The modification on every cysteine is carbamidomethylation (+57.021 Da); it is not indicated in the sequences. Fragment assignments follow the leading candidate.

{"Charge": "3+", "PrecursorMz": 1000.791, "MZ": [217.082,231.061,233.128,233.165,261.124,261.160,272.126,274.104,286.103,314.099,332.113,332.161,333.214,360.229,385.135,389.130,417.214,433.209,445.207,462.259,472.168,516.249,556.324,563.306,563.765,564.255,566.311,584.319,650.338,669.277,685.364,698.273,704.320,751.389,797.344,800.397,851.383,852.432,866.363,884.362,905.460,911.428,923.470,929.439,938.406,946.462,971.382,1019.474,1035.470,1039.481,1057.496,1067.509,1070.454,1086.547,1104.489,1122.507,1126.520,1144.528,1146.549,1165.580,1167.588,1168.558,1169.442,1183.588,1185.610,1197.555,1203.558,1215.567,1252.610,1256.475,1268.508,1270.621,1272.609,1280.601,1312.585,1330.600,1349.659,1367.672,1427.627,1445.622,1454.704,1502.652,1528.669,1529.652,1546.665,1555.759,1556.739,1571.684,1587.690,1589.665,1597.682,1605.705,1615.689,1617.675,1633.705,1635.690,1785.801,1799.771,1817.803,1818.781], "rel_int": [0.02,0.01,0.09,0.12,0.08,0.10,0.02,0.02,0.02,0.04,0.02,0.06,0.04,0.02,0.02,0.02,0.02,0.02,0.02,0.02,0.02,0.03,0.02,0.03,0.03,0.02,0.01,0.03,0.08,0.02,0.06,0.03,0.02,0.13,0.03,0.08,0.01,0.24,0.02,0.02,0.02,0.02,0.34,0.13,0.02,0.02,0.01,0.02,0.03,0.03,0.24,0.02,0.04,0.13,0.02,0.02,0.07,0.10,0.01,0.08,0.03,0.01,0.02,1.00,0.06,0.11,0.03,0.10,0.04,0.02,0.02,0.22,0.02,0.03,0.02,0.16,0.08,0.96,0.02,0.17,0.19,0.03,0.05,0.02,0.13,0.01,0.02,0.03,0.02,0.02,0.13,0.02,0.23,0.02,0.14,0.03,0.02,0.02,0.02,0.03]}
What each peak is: y3+ +SVK at 333.214 | y4+ +E at 462.259 | y5+ +T at 563.306 | y6+ +S at 650.338 | y7+ +T at 751.389 | y8+ +T at 852.432 | y9+ +A at 923.470 | y11+ +PY at 1183.588 | y12+ +S at 1270.621 | y13+ +P at 1367.672 | y14+ +S at 1454.704 | y15+ +T at 1555.759 | y17+ +DD at 1785.801 | b2+ +FI at 261.160 | b3+ +V at 360.229 | b5+ +SH at 584.319 | b6+ +T at 685.364 | b7+ +D at 800.397 | b8+ +E at 929.439 | b9+ +Q at 1057.496 | b10+ +S at 1144.528 | b11+ +A at 1215.567 | b12+ +D at 1330.600 | b13+ +D at 1445.622 | b14+ +T at 1546.665 | b15+ +S at 1633.705 | b17+ +PS at 1817.803 | b27++ at 1427.627 | y9-H2O+ at 905.460 | y11-H2O+ at 1165.580 | y12-H2O+ at 1252.610 | y13-H2O+ at 1349.659 | b5-H2O+ at 566.311 | b8-H2O+ at 911.428 | b9-H2O+ at 1039.481 | b10-H2O+ at 1126.520 | b10-H2O++ at 563.765 | b10-NH3++ at 564.255 | b11-H2O+ at 1197.555 | b12-H2O+ at 1312.585 | b14-H2O+ at 1528.669 | b14-NH3+ at 1529.652 | b15-H2O+ at 1615.689 | b17-H2O+ at 1799.771 | a2+ at 233.165 | a5+ at 556.324 | a15+ at 1605.705 | internal TD at 217.082 | internal DD at 231.061 | internal PY-CO at 233.128 | internal PY at 261.124 | internal SPS at 272.126 | internal SAD at 274.104 | internal DDT-H2O at 314.099 | internal DDT at 332.113 | internal PYA at 332.161 | internal SADD at 389.130 | internal PYAT at 433.209 | internal PSPY at 445.207 | internal PSPYA at 516.249
Best hit: FIVSHTDEQSADDTSPSPYATTSTESVK, very high
Formula: C127H194N32O52; Monoisotopic mass: 2999.3520 Da; Protein match: Phosphodiesterase (SRIMR7_09980, A0ABY3YXC0); Protein positions: 68-95; Protein's organism: Streptomyces rimosus; Observed mass: 2999.351 Da; Order not shown by the fragments: F1-I2, S4-H5, P18-Y19, S26-V27

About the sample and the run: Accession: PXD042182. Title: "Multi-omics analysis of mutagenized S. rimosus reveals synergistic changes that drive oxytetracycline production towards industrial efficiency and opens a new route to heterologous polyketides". Organism of origin: Streptomyces rimosus subsp. rimosus. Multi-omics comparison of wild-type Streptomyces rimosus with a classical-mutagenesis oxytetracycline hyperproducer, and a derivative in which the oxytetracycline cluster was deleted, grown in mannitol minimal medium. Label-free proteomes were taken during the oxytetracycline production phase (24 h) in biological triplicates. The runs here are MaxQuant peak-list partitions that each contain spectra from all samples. Conditions of this sample: material: cells. Proteins were digested with trypsin. Data were collected on Q Exactive HF. The software merged each recognised isotope cluster into one peak at charge 1.